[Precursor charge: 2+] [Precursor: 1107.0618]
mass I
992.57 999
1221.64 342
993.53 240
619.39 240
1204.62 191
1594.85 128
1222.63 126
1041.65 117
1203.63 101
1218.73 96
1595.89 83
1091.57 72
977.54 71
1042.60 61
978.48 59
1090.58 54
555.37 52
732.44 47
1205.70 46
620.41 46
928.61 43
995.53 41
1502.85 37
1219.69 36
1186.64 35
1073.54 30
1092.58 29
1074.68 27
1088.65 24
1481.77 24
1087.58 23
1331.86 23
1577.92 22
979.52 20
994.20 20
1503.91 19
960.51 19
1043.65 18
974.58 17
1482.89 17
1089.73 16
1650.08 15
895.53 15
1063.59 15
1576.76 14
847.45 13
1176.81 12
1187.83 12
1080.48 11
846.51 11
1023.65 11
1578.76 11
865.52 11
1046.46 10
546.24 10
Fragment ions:
ion	m/z
y5	619.39
y6	732.44
y7	895.53
y8	992.57
y10	1218.73
y11	1331.86
y13	1502.85
b9	995.53
b11	1221.64
b13	1481.77
b14	1594.85
y9-H2O	1087.58
y9-NH3	1088.65
b5-H2O	546.24
b9-H2O	977.54
b10-H2O	1090.58
b10-NH3	1091.57
b11-H2O	1203.63
b11-NH3	1204.62
b14-NH3	1577.92
y5 iso1	620.41
y8 iso1	993.53
y9-NH3 iso1	1089.73
b10-NH3 iso1	1092.58
b11-NH3 iso1	1205.70
y10 iso1	1219.69
b11 iso1	1222.63
b13 iso1	1482.89
y13 iso1	1503.91
b14-NH3 iso1	1578.76
b14 iso1	1595.89
Sequence: EATDFFGNLLLPYIPDM(+15.99)LK, near certain
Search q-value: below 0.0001; Observed mass: 2212.109 Da; Residues the ladder does not order: E1-F6, G7-N8, P15-K19

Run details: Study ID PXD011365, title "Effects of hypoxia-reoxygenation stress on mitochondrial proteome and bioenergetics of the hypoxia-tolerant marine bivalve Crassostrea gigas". This one is from Magallana gigas. Sample conditions: material: gill mitochondria; extract: phosphoprotein-enriched mitochondrial proteins. Cleavage enzyme: trypsin. MS2 resolution: low (0.5 m/z tolerance).